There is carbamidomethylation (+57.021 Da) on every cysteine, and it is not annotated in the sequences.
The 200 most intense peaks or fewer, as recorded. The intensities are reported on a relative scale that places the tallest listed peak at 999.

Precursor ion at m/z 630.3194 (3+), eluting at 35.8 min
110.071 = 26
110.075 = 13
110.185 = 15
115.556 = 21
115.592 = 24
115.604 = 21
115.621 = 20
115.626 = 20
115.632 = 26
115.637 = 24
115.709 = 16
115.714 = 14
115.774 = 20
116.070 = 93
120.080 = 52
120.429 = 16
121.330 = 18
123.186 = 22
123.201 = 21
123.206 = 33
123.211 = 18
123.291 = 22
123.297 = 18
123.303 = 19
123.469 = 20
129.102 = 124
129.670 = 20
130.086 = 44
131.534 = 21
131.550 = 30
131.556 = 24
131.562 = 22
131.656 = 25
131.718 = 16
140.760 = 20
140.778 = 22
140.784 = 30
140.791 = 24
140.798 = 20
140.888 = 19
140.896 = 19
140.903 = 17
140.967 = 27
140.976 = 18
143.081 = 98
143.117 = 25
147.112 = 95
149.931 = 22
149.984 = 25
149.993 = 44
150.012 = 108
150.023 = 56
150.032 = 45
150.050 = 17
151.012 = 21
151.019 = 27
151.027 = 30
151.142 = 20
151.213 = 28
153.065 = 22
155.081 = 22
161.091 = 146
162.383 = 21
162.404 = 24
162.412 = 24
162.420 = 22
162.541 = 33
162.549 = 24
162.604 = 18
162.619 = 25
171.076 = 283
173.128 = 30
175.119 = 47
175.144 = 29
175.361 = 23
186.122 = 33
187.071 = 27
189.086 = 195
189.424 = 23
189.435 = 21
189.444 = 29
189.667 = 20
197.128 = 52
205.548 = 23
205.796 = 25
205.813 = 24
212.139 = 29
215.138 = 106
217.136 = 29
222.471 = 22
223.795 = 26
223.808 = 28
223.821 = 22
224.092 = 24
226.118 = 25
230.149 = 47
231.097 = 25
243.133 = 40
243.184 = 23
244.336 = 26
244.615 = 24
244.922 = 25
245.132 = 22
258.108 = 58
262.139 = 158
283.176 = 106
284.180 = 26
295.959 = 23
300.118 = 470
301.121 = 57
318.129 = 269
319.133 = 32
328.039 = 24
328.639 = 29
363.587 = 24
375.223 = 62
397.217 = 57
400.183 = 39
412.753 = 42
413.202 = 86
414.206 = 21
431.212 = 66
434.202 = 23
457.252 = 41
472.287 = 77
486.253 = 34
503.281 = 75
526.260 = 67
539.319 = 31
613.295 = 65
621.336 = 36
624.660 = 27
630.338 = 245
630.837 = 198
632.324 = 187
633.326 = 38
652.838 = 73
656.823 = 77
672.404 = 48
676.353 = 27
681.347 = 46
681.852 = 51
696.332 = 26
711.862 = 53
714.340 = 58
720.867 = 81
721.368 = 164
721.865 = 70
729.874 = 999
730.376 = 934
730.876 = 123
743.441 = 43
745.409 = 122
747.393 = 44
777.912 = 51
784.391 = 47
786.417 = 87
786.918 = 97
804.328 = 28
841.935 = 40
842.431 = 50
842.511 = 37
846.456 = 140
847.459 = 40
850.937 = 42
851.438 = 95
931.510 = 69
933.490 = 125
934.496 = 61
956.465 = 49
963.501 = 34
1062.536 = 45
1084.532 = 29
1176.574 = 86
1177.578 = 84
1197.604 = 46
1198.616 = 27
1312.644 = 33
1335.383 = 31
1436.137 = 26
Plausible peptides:
1. STELPGKNESTIEQIDK - 99%
PTMs: none
Formula: C79H133N21O32
Error: -3.3 ppm
Intensity explained: 61%
From protein: Tyrosine-protein phosphatase non-receptor type 12 (PTPN12, Q05209)
Species: Homo sapiens
Precursor neutral mass: 1887.936 Da
Matched peaks:
m/z 129.102: y1-H2O
m/z 130.086: y1-NH3
m/z 147.112: y1
m/z 155.081: int. PG
m/z 161.091: a2
m/z 171.076: b2-H2O
m/z 186.122: int. GK
m/z 189.086: b2
m/z 197.128: int. TI-H2O
m/z 215.138: int. TI
m/z 231.097: int. TE
m/z 243.133: int. EL
m/z 258.108: int. EQ
m/z 262.139: y2
m/z 283.176: int. PGK
m/z 284.180: int. PGK 13C
m/z 300.118: b3-H2O
m/z 301.121: b3-H2O 13C
m/z 318.129: b3
m/z 319.133: b3 13C
m/z 375.223: y3
m/z 397.217: int. PGKN
m/z 413.202: b4-H2O
m/z 414.206: b4-H2O 13C
m/z 431.212: b4
m/z 486.253: y4-NH3
m/z 503.281: y4
m/z 526.260: int. PGKNE
m/z 613.295: int. PGKNES
m/z 632.324: y5
m/z 633.326: y5 13C
m/z 652.838: y11++
m/z 681.347: y12++
m/z 681.852: y12++ 13C
m/z 720.867: y13-H2O++
m/z 721.368: y13-NH3++
m/z 721.865: y13-NH3++ 13C
m/z 729.874: y13++
m/z 730.376: y13++ 13C
m/z 730.876: y13++ 13C2
m/z 745.409: y6
m/z 786.417: y14++
m/z 786.918: y14++ 13C
m/z 841.935: y15-H2O++
m/z 842.431: y15-NH3++
m/z 846.456: y7
m/z 847.459: y7 13C
m/z 850.937: y15++
m/z 933.490: y8
m/z 934.496: y8 13C
m/z 956.465: b9
m/z 1062.536: y9
m/z 1176.574: y10
m/z 1177.578: y10 13C

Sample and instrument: Sample origin: Homo sapiens. Conditions of this sample: strain: U2OS; material: cells; genotype: overexpression of TMEM55B-GFP; extract: GFP immunoprecipitation, gel bands. Protease for the digest: trypsin. Instrument: Orbitrap Fusion Lumos, HCD.